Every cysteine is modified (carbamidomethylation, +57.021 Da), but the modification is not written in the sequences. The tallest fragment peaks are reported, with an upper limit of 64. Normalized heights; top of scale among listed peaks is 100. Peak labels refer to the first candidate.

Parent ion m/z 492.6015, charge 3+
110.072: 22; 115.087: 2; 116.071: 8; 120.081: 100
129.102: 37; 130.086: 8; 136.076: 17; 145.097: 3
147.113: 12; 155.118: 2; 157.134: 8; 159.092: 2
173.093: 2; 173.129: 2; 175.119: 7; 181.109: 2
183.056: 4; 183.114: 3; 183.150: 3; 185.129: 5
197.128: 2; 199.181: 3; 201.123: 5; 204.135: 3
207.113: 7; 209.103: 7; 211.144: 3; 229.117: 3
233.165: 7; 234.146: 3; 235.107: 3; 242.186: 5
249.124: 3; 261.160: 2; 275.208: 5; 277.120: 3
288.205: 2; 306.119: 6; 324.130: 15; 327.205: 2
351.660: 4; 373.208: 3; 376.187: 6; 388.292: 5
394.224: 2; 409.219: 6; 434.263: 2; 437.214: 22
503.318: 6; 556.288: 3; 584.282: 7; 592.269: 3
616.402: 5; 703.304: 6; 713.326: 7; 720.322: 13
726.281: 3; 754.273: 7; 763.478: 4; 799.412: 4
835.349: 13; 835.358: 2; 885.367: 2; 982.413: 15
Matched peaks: imm H 110.072 | imm F 120.081 | y1-18 129.102 | y1-17 130.086 | y1 147.113 | a2 181.109 | int. DI-28 201.123 | b2 209.103 | int. DI 229.117 | int. IF-28 233.165 | int. LK 242.186 | int. FE-28 249.124 | int. IF 261.160 | y2 275.208 | int. FE 277.120 | b3-18 306.119 | b3 324.130 | int. DIF 376.187 | y3 388.292 | a4 409.219 | b4 437.214 | y4 503.318 | a5 556.288 | b5 584.282 | y5 616.402 | b6 713.326 | y6 763.478
Candidate: HADIFEFLDLKK (prob. 99%)
Mods: none
Elemental formula: C70H106N16O19
Calculated mass: 1474.7820 Da
Backbone bonds with an ion: 10 of 11
Termini: one end was not made by the enzyme

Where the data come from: Organisms in this study: Spodoptera frugiperda and Trichoplusia ni. Cleavage enzyme: trypsin. The software merged each recognised isotope cluster into one peak at charge 1.